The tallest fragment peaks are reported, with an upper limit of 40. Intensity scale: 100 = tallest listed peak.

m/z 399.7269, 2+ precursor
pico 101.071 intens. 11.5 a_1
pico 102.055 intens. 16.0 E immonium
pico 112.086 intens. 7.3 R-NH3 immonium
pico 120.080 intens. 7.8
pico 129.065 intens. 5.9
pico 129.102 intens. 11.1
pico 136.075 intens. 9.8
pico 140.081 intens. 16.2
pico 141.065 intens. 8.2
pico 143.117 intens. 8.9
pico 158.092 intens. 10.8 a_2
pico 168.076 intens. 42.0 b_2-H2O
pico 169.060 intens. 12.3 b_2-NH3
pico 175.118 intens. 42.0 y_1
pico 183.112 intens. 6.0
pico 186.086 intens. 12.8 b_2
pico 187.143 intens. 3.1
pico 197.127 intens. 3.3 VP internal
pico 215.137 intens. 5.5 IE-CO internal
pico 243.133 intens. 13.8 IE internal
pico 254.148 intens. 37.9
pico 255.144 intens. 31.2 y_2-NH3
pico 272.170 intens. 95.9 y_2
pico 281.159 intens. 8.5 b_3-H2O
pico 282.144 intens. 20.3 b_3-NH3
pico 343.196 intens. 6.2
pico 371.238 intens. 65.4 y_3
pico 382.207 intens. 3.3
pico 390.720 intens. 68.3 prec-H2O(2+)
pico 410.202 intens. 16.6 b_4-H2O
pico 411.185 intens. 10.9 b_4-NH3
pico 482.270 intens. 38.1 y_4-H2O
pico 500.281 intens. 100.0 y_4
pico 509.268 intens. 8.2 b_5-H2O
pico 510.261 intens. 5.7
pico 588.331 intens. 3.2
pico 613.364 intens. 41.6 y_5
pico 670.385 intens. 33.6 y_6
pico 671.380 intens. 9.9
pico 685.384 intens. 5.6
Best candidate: QGIEVPR
Confidence: very strong
Precursor mass error: -0.4 ppm; Bond coverage: 6 of 6; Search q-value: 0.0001; Protein match: tRNA pseudouridine synthase B (truB, Q9KU78); Location: 141-147; Taxon: Vibrio cholerae; Order taken from the database: none

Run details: Sample: Vibrio cholerae O1 biovar El Tor str. N16961. enzyme=trypsin. Precursors were fragmented using HCD; instrument: Q Exactive Plus.